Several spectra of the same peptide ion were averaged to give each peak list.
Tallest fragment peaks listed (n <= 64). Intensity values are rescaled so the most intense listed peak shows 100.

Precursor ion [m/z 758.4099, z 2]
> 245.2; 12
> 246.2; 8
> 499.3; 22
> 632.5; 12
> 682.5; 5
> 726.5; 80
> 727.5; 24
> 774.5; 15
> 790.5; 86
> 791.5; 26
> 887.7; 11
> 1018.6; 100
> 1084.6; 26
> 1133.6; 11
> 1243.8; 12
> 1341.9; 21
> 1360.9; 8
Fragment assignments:
m/z 632.5: y6
m/z 790.5: y8 +TG
m/z 1018.6: y10 +LD
m/z 1133.6: y11 +D
m/z 726.5: b6
m/z 1084.6: b10
m/z 1341.9: b13 +SAV
m/z 727.5: b6 13C
m/z 791.5: y8 13C
Top candidate: RLLDLDTGAESAVR
Confidence: fairly confident
Formula: C63H110N20O23
Monoisotopic mass: 1514.8053 Da
Intensity explained: 81%
Cleavages seen: 6 of 13
Residues whose order the peaks leave open: R1-L3, L5-D6, T7-G8, A9-E10, S11-V13

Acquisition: Species: Zea mays. Precursor fragmentation: HCD. Fragment tolerance: 0.5 m/z.